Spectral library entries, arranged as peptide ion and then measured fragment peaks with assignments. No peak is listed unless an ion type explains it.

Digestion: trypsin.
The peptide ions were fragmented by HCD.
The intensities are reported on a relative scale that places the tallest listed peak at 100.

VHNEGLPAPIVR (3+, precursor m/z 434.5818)
175.12 25 [y1]
237.13 17 [b2]
242.67 39 [y4^2]
274.19 10 [y2]
326.71 8 [y6^2]
387.27 13 [y3]
467.30 9 [y4-NH3]
484.32 100 [y4]
537.24 25 [b5]
555.36 18 [y5]
622.33 16 [a6]
650.33 29 [b6]
652.42 32 [y6]
How sure: 99%

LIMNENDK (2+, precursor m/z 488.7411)
129.10 26 [y1-H2O]
147.11 20 [y1]
199.18 100 [a2]
227.18 27 [b2]
376.18 12 [y3]
602.24 18 [y5-NH3]
619.27 35 [y5]
750.30 80 [y6]
863.39 13 [y7]
How sure: 99%

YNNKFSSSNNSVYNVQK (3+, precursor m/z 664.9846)
159.11 22 [int(SV-CO)]
184.07 12 [int(SN-H2O)]
187.11 9 [int(SV)]
202.08 13 [int(SN)]
228.13 14 [int(VQ)]
229.09 20 [int(NN)]
243.14 14 [int(NK)]
250.12 11 [a2]
257.16 30 [y2-H2O]
258.14 41 [y2-NH3]
261.09 21 [b2-NH3]
275.17 33 [y2]
278.11 83 [b2]
374.24 38 [y3]
377.18 37 [int(VYN)]
392.16 10 [b3]
488.29 26 [y4]
513.21 12 [b9-NH3^2]
650.30 17 [b5-NH3]
651.34 100 [y5]
667.32 20 [b5]
737.34 12 [b6-NH3]
750.42 40 [y6]
754.36 9 [b6]
837.45 34 [y7]
How sure: 99%

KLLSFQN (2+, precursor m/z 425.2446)
101.07 31 [immonium Q]
101.11 6 [a1]
116.03 6 [y1-NH3]
120.08 81 [immonium F]
133.06 100 [y1]
207.11 27 [int(SF-CO)]
224.17 7 [b2-H2O]
235.11 14 [int(SF)]
242.19 4 [b2]
243.11 14 [y2-H2O]
244.09 20 [y2-NH3]
261.12 6 [y2]
276.13 14 [int(FQ)]
337.26 11 [b3-H2O]
355.27 15 [b3]
363.16 5 [int(SFQ)]
391.16 9 [y3-NH3]
442.30 17 [b4]
589.37 12 [b5]
How sure: 99%